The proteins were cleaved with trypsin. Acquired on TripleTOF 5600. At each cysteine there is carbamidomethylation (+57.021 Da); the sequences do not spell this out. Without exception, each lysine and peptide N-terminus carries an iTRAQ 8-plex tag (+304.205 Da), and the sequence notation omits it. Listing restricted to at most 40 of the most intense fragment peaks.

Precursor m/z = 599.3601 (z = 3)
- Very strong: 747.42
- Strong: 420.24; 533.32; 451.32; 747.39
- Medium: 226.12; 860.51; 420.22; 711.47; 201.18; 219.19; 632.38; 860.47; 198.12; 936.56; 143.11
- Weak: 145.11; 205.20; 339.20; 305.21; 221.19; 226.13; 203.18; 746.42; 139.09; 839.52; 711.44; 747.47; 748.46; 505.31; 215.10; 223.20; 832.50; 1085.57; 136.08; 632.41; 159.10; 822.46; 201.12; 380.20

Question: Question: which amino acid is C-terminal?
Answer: The residue is lysine (K).

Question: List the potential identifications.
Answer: DIVDIPQLFK
Probability correct: 99%

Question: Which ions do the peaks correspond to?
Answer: 747.42 b4; 420.24 b1; 533.32 b2; 451.32 y1; 226.12 internal-PQ; 860.51 b5; 711.47 y3; 632.38 b3; 198.12 internal-PQ-CO; 339.20 internal-IPQ; 839.52 y4; 215.10 internal-VD

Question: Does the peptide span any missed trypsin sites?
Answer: No, none.